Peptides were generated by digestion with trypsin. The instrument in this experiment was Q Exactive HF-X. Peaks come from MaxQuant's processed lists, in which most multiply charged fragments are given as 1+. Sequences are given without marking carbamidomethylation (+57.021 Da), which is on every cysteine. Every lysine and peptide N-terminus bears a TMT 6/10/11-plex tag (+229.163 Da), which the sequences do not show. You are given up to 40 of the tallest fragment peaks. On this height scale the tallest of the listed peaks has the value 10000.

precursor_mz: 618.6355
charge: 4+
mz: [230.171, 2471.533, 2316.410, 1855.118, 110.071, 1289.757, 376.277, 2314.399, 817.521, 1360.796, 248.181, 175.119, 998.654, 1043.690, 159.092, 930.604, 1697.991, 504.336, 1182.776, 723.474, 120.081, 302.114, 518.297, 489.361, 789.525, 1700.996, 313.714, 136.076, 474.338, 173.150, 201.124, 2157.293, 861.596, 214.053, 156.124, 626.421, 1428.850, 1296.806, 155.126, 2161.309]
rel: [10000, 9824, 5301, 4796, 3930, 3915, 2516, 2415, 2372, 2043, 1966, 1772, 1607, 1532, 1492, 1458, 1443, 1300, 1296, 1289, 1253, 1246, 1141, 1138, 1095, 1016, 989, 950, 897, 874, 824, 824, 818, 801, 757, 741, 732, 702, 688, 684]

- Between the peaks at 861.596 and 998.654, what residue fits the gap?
  Between the peaks lies a gap of 137.058, matching histidine (H), for which the residue mass is 137.059.

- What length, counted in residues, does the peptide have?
  13 amino acid residues.

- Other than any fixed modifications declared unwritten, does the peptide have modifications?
  The answer is no.

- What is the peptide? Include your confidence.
  KTELIMDAIHKQK
Match confidence: 99%

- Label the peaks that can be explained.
  230.17 is cleaved tag | 2471.53 is precursor | 110.07 is imm(H) | 1289.76 is b7 | 376.28 is y1 | 817.52 is b3 | 1360.80 is b8 | 998.65 is y4 | 1043.69 is b5 | 930.60 is b4 | 504.34 is y2 | 1182.78 is y6 | 789.53 is a3 | 861.60 is y3 | 1428.85 is y8